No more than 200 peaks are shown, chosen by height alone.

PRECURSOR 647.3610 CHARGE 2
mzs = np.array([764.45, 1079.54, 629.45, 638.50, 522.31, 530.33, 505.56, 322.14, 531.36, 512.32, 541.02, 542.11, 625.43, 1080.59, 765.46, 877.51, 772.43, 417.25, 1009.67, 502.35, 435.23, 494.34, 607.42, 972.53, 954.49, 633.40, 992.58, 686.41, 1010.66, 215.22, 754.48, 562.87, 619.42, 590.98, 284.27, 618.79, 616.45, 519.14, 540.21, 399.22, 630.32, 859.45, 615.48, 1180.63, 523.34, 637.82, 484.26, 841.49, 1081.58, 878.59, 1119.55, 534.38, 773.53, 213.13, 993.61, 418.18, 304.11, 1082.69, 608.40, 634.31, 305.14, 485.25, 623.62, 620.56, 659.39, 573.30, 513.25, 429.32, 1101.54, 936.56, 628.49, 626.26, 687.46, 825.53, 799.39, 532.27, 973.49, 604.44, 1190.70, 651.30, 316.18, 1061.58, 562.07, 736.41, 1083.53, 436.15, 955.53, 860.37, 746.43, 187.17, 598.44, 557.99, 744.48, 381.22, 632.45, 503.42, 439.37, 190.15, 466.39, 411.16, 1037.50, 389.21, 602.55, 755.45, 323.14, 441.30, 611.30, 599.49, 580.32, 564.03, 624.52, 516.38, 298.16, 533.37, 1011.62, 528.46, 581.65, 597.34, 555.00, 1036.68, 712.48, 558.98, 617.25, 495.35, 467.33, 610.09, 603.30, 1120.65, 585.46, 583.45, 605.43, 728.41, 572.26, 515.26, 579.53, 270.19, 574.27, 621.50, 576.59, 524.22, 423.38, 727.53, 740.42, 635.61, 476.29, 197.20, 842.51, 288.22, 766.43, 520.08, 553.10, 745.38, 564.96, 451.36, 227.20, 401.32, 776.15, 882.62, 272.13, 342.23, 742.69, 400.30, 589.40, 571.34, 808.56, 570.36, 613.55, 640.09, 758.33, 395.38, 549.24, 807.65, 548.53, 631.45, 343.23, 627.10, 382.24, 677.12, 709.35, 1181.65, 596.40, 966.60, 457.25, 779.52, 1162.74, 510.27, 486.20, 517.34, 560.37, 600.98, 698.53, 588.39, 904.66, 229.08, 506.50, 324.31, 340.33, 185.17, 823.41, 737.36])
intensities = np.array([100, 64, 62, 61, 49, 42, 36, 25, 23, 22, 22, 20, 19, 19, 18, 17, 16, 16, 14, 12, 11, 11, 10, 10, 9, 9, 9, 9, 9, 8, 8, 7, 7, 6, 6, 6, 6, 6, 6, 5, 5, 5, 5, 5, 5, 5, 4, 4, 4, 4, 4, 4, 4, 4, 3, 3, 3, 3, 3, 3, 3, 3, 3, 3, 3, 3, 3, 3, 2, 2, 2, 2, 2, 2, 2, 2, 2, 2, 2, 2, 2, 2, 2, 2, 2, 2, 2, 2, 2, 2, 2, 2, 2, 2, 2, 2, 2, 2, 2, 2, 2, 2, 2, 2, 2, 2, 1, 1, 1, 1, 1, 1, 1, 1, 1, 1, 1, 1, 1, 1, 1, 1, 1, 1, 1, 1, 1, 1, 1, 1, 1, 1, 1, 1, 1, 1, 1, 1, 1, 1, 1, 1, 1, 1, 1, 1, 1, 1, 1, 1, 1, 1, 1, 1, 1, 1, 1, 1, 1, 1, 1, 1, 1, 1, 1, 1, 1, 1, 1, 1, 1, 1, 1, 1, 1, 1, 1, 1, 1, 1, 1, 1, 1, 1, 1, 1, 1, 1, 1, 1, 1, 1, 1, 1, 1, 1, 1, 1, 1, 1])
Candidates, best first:
- LTSDIIESIFR (0.99)
PTMs: none
Theoretical neutral mass: 1292.6976 Da
Error: +7.6 ppm
Matched intensity: 56%
Cleavages seen: 10 of 10
Precursor neutral mass: 1292.707 Da
Termini: one end was not made by the enzyme
Order not shown by the fragments: none
Fragment annotation: 215.22 [b2], 284.27 [b3-H2O], 304.11 [y2-H2O], 322.14 [y2], 399.22 [b4-H2O], 400.30 [b4-H2O isotope], 417.25 [b4], 435.23 [y3], 436.15 [y3 isotope], 512.32 [b5-H2O], 513.25 [b5-H2O isotope], 522.31 [y4], 523.34 [y4 isotope], 530.33 [b5], 625.43 [b6-H2O], 626.26 [b6-H2O isotope], 633.40 [y5-H2O], 638.50 [precursor-H2O²⁺], 651.30 [y5], 754.48 [b7-H2O], 755.45 [b7-H2O isotope], 764.45 [y6], 765.46 [y6 isotope], 772.43 [b7], 773.53 [b7 isotope], 841.49 [b8-H2O], 842.51 [b8-H2O isotope], 859.45 [b8], 860.37 [b8 isotope], 877.51 [y7], 878.59 [y7 isotope], 954.49 [b9-H2O], 955.53 [b9-H2O isotope], 972.53 [b9], 973.49 [b9 isotope], 992.58 [y8], 993.61 [y8 isotope], 1079.54 [y9], 1080.59 [y9 isotope], 1101.54 [b10-H2O], 1119.55 [b10], 1120.65 [b10 isotope], 1180.63 [y10], 1181.65 [y10 isotope]

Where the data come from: Sample details: run type: standard; material: synthetic tryptic peptide pool. Acquisition: CID on Orbitrap Fusion ETD. Fragment m/z values are accurate only to about 0.5. Material: synthetic peptides.